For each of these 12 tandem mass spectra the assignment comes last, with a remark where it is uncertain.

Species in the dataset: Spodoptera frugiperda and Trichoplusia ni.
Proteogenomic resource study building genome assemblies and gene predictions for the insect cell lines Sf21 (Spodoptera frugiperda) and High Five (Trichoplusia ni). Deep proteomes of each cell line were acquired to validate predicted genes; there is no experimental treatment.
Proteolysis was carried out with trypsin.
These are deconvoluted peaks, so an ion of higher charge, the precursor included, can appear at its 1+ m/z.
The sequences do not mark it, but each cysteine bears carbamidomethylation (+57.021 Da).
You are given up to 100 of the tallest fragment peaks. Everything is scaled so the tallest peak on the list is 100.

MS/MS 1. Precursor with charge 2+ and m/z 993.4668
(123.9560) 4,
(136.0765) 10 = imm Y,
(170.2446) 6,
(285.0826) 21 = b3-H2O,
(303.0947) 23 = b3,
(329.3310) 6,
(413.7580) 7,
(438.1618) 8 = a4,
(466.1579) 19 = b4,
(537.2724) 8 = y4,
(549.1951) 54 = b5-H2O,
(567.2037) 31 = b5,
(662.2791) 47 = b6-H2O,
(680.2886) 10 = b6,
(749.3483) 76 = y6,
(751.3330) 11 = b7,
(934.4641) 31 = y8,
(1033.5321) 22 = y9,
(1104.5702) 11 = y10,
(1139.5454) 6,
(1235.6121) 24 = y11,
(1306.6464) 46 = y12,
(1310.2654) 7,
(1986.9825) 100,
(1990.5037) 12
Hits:
  [Carbamyl]-GSDYTLAMAVGKPDFNEK [0.90]

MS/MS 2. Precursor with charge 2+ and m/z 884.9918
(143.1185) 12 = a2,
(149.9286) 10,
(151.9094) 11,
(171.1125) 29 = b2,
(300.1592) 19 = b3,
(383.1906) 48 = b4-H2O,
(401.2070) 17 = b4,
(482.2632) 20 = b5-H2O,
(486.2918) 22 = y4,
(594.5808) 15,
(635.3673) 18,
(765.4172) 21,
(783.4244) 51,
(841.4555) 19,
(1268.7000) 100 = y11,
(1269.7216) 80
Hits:
  GIETVPTIDDKLPLEK via the M+1 peak [0.90]

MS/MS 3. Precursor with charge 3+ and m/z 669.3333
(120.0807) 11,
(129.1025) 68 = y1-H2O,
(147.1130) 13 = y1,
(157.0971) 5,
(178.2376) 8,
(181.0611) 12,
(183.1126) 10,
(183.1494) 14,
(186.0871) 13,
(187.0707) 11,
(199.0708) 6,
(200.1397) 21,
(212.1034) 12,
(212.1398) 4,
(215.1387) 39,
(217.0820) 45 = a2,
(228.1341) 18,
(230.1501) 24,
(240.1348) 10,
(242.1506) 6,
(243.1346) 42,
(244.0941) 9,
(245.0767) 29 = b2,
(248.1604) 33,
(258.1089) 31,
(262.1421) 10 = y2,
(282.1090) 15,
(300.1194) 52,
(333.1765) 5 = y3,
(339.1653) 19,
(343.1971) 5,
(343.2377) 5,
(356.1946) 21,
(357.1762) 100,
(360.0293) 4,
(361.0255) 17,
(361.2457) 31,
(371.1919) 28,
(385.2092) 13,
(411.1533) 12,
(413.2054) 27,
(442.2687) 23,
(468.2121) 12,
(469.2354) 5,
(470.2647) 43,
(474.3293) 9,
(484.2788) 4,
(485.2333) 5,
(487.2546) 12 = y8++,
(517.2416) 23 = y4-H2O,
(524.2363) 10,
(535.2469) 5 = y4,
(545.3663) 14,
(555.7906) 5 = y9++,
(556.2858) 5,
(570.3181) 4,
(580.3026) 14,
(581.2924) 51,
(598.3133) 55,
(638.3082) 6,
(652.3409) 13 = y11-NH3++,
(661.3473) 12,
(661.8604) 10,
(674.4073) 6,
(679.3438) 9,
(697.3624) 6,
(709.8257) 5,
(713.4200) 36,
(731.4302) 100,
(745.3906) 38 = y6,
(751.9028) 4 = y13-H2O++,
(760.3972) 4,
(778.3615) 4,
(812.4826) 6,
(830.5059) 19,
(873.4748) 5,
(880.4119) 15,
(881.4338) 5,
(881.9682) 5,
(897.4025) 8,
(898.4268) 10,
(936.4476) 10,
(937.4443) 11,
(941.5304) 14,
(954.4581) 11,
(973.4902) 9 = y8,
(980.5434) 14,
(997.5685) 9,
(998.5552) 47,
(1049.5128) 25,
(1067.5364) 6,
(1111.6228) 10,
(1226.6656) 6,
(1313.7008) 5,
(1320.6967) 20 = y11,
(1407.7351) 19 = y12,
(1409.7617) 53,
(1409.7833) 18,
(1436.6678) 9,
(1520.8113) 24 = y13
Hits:
  DESGPISPLHDIPLW[Oxidation]ADK [0.70]

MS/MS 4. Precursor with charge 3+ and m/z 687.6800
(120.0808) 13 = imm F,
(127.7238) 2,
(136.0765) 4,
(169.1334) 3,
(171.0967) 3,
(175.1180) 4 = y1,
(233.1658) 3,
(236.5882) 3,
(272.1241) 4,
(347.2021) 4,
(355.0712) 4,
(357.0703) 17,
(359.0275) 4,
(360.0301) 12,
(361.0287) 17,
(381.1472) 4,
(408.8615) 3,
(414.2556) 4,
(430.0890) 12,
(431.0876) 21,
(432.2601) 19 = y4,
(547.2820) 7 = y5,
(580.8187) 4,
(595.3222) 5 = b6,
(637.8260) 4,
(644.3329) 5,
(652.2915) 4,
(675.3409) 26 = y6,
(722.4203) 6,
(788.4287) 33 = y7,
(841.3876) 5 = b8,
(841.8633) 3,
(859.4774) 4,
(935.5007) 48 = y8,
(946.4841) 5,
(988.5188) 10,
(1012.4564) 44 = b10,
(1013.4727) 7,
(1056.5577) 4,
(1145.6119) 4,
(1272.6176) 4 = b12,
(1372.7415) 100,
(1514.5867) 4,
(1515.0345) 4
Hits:
  HATLTAMDNGLFLQDLGSR via the M+1 peak [0.99]

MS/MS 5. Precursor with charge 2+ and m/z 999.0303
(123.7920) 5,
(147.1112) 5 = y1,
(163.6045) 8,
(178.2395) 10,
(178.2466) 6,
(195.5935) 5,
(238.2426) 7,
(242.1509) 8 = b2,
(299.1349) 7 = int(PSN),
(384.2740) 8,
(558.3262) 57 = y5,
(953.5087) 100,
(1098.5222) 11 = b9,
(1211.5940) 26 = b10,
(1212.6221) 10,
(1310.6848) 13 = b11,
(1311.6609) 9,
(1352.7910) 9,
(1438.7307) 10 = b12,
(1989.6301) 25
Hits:
  IQQALEHDYLVQPSNIK via the M+1 peak [0.90]

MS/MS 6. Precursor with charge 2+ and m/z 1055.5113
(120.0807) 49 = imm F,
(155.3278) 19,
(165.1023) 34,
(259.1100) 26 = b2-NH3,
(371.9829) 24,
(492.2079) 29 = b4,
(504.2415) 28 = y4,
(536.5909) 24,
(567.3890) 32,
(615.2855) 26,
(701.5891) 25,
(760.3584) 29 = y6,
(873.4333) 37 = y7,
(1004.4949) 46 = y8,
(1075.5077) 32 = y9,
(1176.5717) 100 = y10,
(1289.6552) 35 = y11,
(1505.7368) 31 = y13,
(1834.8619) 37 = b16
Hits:
  FQN[Deamidated]TLSEITAMLQQNNEK [0.90]

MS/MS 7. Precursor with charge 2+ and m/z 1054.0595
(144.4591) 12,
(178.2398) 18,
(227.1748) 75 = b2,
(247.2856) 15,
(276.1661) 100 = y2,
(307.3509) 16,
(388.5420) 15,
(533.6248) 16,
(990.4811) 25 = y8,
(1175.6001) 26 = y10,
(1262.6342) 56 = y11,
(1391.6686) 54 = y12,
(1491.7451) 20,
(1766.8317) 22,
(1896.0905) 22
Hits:
  ILIFEVESGKQEQTLDTR via the M+1 peak [0.90]

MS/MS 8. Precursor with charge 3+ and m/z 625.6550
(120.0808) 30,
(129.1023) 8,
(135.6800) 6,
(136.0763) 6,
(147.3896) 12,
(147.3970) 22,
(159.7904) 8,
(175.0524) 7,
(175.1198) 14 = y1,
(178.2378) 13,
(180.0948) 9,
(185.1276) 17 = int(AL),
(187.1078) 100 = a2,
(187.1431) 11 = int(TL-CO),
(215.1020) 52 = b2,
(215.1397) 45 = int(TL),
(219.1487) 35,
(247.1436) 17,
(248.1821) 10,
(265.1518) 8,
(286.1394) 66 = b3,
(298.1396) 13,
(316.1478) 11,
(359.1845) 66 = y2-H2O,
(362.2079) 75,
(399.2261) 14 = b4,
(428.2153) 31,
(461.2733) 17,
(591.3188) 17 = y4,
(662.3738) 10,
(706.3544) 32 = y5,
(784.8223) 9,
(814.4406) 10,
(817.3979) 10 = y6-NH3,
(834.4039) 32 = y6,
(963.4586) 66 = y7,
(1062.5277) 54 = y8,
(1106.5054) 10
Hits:
  DVALVDTVVEQDTLW[Oxidation]R [0.70]

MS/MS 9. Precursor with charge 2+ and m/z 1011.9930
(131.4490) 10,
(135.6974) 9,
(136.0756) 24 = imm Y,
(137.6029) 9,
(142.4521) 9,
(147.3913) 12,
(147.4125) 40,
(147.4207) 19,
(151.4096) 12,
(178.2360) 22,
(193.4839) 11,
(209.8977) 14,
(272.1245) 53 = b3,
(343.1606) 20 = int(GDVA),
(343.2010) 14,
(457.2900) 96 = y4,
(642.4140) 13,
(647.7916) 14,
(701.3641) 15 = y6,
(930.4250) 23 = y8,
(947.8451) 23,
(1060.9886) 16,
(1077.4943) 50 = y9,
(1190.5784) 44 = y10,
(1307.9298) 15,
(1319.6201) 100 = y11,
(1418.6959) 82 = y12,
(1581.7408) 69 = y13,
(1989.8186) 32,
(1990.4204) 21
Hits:
  VGDVAYVELFNDEN[Deamidated]GKPR [0.98]

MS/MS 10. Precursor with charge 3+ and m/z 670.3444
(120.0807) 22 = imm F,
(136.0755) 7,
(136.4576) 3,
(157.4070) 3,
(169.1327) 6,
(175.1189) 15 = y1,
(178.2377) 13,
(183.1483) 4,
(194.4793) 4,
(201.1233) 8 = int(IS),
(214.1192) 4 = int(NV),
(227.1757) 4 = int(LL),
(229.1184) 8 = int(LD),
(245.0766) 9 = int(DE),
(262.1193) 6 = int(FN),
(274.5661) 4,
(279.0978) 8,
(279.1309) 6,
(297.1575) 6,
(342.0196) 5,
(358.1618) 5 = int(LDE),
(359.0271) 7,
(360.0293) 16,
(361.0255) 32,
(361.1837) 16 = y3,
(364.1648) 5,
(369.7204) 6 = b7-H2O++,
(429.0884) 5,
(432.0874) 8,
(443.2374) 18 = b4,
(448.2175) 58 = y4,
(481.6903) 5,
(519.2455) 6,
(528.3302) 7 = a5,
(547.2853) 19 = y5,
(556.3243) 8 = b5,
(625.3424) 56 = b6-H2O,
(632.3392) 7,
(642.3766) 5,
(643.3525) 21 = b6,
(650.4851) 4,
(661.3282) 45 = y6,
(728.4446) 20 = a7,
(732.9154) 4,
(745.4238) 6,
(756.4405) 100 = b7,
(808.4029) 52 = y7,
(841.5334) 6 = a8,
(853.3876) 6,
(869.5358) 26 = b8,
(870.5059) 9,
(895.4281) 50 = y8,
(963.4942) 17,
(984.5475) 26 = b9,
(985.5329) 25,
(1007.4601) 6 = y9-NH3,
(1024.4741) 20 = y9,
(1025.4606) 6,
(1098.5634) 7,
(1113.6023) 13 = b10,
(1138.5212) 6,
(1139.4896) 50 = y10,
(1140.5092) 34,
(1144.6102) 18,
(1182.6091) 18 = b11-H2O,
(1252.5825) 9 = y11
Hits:
  RATNISLLDESFNVSGER via the M+1 peak [0.99]

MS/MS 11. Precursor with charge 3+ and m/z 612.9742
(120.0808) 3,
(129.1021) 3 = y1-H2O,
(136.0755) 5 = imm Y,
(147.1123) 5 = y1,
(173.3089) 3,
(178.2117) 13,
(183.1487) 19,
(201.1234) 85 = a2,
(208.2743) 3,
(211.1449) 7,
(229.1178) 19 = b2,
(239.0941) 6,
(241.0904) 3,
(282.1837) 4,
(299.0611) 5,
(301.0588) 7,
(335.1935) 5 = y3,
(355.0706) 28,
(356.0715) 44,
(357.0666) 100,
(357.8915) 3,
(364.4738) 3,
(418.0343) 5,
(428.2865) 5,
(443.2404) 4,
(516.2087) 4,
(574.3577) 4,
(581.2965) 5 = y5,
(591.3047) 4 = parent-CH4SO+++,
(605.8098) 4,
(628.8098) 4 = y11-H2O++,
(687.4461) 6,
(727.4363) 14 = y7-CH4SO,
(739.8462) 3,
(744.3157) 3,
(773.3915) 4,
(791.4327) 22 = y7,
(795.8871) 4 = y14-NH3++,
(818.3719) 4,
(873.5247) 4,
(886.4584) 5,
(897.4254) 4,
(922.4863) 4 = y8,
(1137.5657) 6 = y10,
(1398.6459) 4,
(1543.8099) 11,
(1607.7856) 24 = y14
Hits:
  DILGYHTNMPIVM[Oxidation]STK via the M+1 peak [0.90]

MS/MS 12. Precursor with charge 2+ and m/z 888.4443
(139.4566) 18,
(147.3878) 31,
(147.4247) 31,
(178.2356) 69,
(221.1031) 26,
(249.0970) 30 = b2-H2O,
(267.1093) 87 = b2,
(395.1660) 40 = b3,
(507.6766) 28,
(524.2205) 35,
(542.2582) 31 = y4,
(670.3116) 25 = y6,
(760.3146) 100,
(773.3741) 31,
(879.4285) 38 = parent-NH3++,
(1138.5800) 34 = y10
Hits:
  EHQELLQQVGAHEEK via the M+1 peak [0.90]